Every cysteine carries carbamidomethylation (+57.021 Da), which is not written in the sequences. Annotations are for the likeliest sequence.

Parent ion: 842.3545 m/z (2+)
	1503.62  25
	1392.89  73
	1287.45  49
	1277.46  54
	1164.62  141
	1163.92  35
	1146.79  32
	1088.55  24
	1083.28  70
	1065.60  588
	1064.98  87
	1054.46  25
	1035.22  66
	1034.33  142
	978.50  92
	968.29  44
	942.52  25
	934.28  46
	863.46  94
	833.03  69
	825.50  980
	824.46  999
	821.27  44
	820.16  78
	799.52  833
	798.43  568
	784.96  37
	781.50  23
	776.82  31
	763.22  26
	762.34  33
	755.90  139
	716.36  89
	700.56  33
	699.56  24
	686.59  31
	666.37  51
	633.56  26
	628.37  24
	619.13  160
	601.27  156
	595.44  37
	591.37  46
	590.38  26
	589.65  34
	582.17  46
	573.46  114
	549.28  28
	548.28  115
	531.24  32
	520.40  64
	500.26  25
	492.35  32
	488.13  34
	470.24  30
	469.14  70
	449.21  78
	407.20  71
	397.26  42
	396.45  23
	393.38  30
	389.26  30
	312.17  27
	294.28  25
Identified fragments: 397.26: y3 +SER(+6) | 716.36: y6 +DGF | 863.46: y7 +F | 978.50: y8 +D | 1065.60: y9 +S | 1164.62: y10 +V | 1392.89: y12 +DL | 407.20: b3 +MCD | 520.40: b4 +L | 619.13: b5 +V | 968.29: b8 +SDF | 1083.28: b9 +D | 1287.45: b11 +GF | 1503.62: b13 +SE | 389.26: b3-H2O | 492.35: a4 | 591.37: a5 | 601.27: y5 or b5-H2O
Best hit: MCDLVSDFDGFSER(+6), 99%
Modifications: a heavy SILAC label on R14 | Chemical formula: C64[13C]6H104N18O26S2 | Monoisotopic mass: 1682.7012 Da | Cleavages seen: 10 of 13

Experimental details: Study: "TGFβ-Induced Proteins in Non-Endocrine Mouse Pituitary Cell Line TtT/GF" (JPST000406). Source species: Mus musculus. Experimental condition: strain: TtT/GF; material: cultured cells; silac mix: vehicle (light) and TGFβ (heavy); fraction: fraction 1. Protease for the digest: trypsin. Instrument = LTQ Orbitrap. Fragment m/z values are accurate only to about 0.5.